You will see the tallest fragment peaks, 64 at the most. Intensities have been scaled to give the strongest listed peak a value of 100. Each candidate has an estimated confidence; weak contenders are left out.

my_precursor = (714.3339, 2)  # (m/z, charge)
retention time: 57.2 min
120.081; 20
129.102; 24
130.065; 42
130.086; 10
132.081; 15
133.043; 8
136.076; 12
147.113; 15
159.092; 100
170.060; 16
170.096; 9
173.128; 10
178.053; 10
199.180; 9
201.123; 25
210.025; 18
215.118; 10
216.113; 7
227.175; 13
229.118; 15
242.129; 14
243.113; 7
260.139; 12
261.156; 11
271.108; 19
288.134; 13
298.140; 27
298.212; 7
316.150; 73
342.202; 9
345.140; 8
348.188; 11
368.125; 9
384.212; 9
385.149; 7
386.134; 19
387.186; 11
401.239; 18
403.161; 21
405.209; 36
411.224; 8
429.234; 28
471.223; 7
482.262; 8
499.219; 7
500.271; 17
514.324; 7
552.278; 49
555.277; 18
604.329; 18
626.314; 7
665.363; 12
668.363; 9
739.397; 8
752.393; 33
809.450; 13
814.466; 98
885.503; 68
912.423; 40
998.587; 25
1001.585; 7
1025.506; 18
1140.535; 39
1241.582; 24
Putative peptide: WTDLC(+57.02)SIFGSNK
Conf.: secure, 99%
Modifications: carbamidomethylation on C5 | Matched intensity: 39% | Bonds covered: 11 of 11 | From protein: NACHT, LRR and PYD domains-containing protein 2 (NLRP2, Q9NX02) | Taxon: Homo sapiens | Observed mass: 1426.653 Da | Order not shown by the fragments: none
Fragment assignments: 147.113: y_1, 261.156: y_2, 348.188: y_3, 405.209: y_4, 552.278: y_5, 665.363: y_6, 752.393: y_7, 912.423: y_8, 1025.506: y_9, 1140.535: y_10, 1241.582: y_11, 288.134: b_2, 403.161: b_3, 129.102: y_1-18, 130.086: y_1-17, 385.149: b_3-18, 260.139: a_2, 120.081: immonium F, 133.043: immonium C(cam), 159.092: immonium W

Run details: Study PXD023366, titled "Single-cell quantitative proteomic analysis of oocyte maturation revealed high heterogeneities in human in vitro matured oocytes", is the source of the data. In terms of species, the sample is from Homo sapiens. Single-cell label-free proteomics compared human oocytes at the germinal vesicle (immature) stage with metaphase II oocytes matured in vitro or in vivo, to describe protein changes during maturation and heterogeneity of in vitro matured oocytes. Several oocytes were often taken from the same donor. Recorded for this sample: material: oocyte (single cell); time: metaphase II; treatment: in vitro maturation. Proteolytic enzyme: trypsin. Fragmentation was carried out by HCD, with Q Exactive HF as the instrument.